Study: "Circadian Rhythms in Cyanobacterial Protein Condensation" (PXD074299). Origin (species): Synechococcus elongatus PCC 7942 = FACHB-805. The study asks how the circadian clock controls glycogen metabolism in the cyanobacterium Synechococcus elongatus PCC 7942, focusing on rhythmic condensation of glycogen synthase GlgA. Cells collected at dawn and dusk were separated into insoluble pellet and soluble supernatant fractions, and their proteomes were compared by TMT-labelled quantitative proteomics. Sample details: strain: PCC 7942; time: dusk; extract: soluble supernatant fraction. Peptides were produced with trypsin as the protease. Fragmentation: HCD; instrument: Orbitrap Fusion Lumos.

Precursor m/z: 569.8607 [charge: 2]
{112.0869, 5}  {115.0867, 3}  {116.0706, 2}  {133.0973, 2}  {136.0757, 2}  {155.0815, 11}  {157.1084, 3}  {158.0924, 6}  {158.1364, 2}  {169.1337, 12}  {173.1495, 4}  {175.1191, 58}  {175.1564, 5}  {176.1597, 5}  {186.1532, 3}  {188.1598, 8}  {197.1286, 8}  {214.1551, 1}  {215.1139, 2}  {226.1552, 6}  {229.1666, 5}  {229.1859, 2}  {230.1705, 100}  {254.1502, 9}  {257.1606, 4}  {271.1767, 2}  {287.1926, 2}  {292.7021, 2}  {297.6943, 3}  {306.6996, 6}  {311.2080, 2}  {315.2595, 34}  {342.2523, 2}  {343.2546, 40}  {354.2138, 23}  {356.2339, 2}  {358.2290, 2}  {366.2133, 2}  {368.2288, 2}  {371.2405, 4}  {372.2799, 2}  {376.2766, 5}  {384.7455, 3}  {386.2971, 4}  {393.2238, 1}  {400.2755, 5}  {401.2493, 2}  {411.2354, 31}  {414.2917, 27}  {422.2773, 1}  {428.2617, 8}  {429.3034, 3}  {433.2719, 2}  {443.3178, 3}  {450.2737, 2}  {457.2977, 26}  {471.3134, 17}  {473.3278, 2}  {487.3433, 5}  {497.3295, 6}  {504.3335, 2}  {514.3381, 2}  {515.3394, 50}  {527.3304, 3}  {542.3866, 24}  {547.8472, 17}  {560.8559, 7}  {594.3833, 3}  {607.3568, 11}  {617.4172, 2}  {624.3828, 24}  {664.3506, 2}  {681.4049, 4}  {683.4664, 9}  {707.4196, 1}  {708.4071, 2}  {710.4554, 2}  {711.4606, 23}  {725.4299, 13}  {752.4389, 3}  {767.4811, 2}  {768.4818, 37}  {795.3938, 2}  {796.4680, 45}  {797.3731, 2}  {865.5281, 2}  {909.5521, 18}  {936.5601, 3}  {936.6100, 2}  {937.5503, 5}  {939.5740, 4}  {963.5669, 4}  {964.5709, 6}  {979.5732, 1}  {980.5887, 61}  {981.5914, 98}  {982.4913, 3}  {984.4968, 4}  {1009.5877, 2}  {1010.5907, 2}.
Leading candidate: [TMT6plex]-IATPVGPVR
Match confidence: almost certain
Runners-up: none found
Modifications: a TMT 6/10/11-plex tag on the N-terminus; Molecular formula: C49[13C]4H92N13[15N]O13; Precursor mass error: -0.4 ppm; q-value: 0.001; Measured neutral mass: 1137.707 Da; Order not fixed by the main ion series: none
Labelled peaks:
175.1191 → y1
371.2405 → y3
428.2617 → y4
527.3304 → y5
624.3828 → y6
725.4299 → y7
796.4680 → y8
343.2546 → b1
414.2917 → b2
515.3394 → b3
711.4606 → b5
768.4818 → b6
865.5281 → b7
157.1084 → y1-H2O
158.0924 → y1-NH3
257.1606 → y2-NH3
354.2138 → y3-NH3
411.2354 → y4-NH3
607.3568 → y6-NH3
707.4196 → y7-H2O
708.4071 → y7-NH3
497.3295 → b3-H2O
594.3833 → b4-H2O
315.2595 → a1
386.2971 → a2
487.3433 → a3
683.4664 → a5
560.8559 → p-H2O 2+
155.0815 → GP internal
169.1337 → PV-CO internal
197.1286 → PV internal
254.1502 → PVG internal
450.2737 → PVGPV internal
112.0869 → imm. R-NH3
230.1705 → cleaved tag